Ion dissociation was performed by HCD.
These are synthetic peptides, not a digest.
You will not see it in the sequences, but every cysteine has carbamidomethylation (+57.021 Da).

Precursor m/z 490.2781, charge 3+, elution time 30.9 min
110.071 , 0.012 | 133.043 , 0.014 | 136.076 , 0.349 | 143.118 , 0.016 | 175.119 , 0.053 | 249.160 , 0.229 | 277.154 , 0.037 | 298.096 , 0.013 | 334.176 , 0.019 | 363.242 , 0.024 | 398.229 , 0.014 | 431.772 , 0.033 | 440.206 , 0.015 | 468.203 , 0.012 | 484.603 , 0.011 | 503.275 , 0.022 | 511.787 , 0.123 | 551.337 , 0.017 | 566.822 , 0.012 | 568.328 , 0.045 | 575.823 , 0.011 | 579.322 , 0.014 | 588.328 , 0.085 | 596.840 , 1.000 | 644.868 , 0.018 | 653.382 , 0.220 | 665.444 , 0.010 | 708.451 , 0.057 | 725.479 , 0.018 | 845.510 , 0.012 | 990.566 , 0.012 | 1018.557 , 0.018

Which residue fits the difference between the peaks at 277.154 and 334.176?
Peak-to-peak difference 57.022; matches glycine (G), residue mass 57.021.

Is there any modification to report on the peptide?
Negative.

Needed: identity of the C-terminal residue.
R, that is, arginine.

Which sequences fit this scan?
YLGICHPLRALR [near certain]

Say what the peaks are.
y1 at 175.119; y6 at 725.479; y6++ at 363.242; y7++ at 431.772; y8++ at 511.787; y9++ at 568.328; y10++ at 596.840; y10+++ at 398.229; y11++ at 653.382; b2 at 277.154; b3 at 334.176; y6-NH3 at 708.451; y7-NH3 at 845.510; y8-NH3++ at 503.275; y10-NH3++ at 588.328; y11-NH3++ at 644.868; a2 at 249.160; p-NH3+++ at 484.603; internal CH at 298.096; internal GICH at 468.203; H immonium at 110.071; C(cam) immonium at 133.043; Y immonium at 136.076